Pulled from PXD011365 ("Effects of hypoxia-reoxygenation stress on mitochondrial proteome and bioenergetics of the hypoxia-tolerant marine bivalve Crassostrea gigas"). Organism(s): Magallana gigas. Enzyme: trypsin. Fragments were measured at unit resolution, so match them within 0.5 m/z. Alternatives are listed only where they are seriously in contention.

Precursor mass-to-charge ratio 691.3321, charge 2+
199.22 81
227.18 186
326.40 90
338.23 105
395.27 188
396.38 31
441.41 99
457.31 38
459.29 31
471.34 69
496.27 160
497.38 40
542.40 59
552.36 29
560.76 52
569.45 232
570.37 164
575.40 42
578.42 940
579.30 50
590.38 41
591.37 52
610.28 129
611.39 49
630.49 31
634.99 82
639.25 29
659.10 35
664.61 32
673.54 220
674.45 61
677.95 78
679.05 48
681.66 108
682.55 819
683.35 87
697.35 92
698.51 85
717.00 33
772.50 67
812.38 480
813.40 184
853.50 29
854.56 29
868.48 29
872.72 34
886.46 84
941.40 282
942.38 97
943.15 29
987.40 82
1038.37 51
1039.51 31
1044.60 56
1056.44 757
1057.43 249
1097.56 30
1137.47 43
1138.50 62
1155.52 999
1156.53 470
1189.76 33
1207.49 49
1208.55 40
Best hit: LIVDEDSNTGYR (firm)
Mods: none
Precursor mass error: -1.8 ppm
Matched intensity: 85%
Precursor neutral mass: 1380.650 Da
Stretches of unproven order: none
What each peak is: 199.22 (a2), 227.18 (b2), 326.40 (b3), 338.23 (y2), 395.27 (y3), 396.38 (y3+i), 441.41 (b4), 471.34 (y8²⁺), 496.27 (y4), 497.38 (y4+i), 542.40 (a5), 552.36 (b5-H2O), 569.45 (y10-H2O²⁺), 570.37 (b5), 578.42 (y10²⁺), 610.28 (y5), 611.39 (y5+i), 634.99 (y11²⁺), 682.55 (p-H2O²⁺), 697.35 (y6), 772.50 (b7), 812.38 (y7), 813.40 (y7+i), 868.48 (b8-H2O), 886.46 (b8), 941.40 (y8), 942.38 (y8+i), 987.40 (b9), 1038.37 (y9-H2O), 1044.60 (b10), 1056.44 (y9), 1057.43 (y9+i), 1137.47 (y10-H2O), 1138.50 (y10-NH3), 1155.52 (y10), 1156.53 (y10+i), 1207.49 (b11), 1208.55 (b11+i)